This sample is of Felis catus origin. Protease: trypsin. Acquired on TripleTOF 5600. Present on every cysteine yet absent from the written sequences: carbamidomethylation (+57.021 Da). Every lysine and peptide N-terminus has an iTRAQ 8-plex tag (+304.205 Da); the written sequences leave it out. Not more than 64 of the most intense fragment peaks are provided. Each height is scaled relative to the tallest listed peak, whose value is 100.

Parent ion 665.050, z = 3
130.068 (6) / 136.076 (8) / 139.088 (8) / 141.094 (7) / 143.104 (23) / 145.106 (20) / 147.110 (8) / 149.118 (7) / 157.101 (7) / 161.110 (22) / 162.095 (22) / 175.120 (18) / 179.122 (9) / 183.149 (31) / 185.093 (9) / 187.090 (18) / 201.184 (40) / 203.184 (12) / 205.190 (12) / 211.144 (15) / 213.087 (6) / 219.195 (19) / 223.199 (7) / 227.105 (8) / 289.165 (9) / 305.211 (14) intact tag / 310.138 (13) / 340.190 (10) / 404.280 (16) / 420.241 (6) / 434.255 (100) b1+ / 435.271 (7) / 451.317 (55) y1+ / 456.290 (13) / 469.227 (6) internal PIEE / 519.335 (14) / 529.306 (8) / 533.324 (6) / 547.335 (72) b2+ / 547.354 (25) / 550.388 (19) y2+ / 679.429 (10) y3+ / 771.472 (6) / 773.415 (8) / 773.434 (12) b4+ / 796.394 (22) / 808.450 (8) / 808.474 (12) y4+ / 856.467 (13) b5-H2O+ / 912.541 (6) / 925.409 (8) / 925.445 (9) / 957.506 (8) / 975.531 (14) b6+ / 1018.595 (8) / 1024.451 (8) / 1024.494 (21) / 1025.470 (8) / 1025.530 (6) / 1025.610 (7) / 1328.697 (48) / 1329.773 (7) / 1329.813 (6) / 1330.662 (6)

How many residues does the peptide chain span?
A total of 12 residues.

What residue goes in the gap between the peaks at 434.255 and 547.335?
The observed gap, 113.080, agrees with the residue mass of leucine or isoleucine (L/I), 113.084.

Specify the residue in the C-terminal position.
That is lysine (K).

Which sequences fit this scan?
EIPETTPIEEVK - highly likely, 90%

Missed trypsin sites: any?
No.